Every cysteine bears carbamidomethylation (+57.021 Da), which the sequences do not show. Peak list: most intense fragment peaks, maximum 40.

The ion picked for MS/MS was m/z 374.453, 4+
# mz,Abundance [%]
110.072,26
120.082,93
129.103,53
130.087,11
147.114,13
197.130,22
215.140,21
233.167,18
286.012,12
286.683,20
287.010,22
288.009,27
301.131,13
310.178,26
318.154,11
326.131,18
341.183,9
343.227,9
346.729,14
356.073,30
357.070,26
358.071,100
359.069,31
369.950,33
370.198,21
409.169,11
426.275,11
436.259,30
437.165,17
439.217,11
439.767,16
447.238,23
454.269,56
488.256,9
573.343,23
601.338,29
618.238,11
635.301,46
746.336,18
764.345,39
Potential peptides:
1. QTKLFLEGMHYK [high]
Formula: C69H107N17O18S
Calculated mass: 1493.7701 Da
Explained intensity: 53%
Cleavages seen: 6 of 11
Protein's organism: Homo sapiens
Measured neutral mass: 1493.783 Da
Fragment annotation: 147.114 [y1] | 310.178 [y2] | 447.238 [y3] | 635.301 [y5] | 318.154 [y5++] | 764.345 [y6] | 439.217 [y7++] | 129.103 [y1-H2O] | 130.087 [y1-NH3] | 746.336 [y6-H2O] | 341.183 [b3-NH3] | 454.269 [b4-NH3] | 601.338 [b5-NH3] | 369.950 [parent-H2O++++] | 370.198 [parent-NH3++++] | 301.131 [int(HY)] | 326.131 [int(GMH)] | 110.072 [Imm-H] | 120.082 [Imm-F]

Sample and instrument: Organism: Homo sapiens. Digested with trypsin. Fragmented using HCD.